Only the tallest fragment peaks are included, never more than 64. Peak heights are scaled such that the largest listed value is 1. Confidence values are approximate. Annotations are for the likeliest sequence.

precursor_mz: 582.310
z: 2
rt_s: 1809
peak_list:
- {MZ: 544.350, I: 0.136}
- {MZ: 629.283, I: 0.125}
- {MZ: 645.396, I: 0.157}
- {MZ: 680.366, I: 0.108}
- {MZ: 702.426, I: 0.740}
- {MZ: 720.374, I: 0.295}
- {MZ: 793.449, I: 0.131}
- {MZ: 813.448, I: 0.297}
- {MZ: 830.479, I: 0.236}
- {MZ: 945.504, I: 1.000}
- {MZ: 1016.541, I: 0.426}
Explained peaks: y_5 at 544.350, y_6 at 645.396, y_7 at 702.426, y_8 at 830.479, y_9 at 945.504, y_10 at 1016.541, y_8-NH3 at 813.448
Possible identities:
- FADQGTNLLGK (99%)
Modifications: none; Monoisotopic mass: 1162.5982 Da; Cleavages seen: 6 of 10; Observed mass: 1162.605 Da; Stretches of unproven order: N7-K11

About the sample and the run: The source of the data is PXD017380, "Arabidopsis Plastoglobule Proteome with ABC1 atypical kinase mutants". The sample was sourced from Arabidopsis thaliana. Cleaved with trypsin. The instrument in this experiment was Q Exactive.